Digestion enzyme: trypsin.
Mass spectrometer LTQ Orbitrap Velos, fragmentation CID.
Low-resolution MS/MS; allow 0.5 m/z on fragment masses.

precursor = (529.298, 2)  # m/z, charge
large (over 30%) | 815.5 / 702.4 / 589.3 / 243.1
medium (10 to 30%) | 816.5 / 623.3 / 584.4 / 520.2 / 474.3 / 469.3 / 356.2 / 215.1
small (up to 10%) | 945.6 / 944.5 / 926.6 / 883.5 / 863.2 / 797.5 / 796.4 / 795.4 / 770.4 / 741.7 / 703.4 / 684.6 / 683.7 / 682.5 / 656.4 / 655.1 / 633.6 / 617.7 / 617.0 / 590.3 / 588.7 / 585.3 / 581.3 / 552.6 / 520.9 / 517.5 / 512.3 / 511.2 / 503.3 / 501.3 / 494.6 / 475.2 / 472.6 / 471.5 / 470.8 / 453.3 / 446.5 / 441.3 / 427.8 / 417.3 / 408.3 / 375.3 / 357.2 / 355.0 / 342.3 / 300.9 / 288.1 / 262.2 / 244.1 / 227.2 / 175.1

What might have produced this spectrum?
IELLDGELR (0.99)

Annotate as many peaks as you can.
815.5 is y7, 589.3 is y5, 702.4 is y6, 243.1 is b2, 356.2 is b3, 816.5 is y7 iso1, 623.3 is b6-H2O, 474.3 is y4, 520.2 is parent-H2O^2+, 469.3 is b4, 215.1 is a2, 584.4 is b5, 441.3 is a4, 408.3 is y7^2+, 944.5 is y8, 703.4 is y6 iso1, 590.3 is y5 iso1, 288.1 is y2, 770.4 is b7, 585.3 is b5 iso1, 883.5 is b8, 945.6 is y8 iso1, 357.2 is b3 iso1, 475.2 is y4 iso1